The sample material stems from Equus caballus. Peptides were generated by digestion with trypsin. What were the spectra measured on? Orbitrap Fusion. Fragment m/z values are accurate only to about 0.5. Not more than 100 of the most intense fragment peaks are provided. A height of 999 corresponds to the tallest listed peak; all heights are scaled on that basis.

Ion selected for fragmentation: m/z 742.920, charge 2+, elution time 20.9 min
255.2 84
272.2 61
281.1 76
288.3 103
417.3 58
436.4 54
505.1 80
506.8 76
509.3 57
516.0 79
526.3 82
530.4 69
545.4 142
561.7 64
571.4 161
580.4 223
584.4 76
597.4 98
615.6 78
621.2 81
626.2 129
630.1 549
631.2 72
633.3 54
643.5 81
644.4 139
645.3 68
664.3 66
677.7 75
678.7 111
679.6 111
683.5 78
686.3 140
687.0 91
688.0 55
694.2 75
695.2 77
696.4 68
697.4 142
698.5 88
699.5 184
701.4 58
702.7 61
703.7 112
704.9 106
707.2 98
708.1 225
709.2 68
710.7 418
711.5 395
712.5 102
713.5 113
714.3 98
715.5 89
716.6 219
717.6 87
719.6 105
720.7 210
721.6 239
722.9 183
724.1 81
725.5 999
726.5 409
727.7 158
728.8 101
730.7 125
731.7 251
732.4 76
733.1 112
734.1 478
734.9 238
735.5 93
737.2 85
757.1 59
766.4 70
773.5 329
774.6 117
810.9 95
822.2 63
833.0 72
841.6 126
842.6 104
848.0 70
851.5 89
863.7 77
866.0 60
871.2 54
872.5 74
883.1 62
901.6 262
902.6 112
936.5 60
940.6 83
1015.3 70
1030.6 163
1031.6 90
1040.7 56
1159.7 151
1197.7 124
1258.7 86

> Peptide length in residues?
12 amino acid residues.

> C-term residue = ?
R = arginine.

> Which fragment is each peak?
- y10^2, 630.1
- precursor-H2O^2, 734.1
- y6, 773.5
- y7, 901.6
- y9^2, 580.4
- y8, 1030.6
- y9, 1159.7
- y4, 545.4
- y5, 644.4
- b7, 841.6
- b10, 1197.7
- y6 M+1, 774.6
- y7 M+1, 902.6
- y2, 288.3
- y8 M+1, 1031.6
- y10, 1258.7
- b8, 940.6
- y8^2, 516.0
- b5, 584.4
- y5 M+1, 645.3
- y3, 417.3
- a9, 1040.7

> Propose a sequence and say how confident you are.
LLVEEKEVQEIR 0.99

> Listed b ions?
b5, b7, b8 and b10.

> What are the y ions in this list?
y2, y3, y4, y5, y6, y7, y8, y9 and y10.

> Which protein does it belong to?
3 beta-hydroxysteroid dehydrogenase/Delta 5-->4-isomerase (HSD3B, O46516), residues 22 to 33.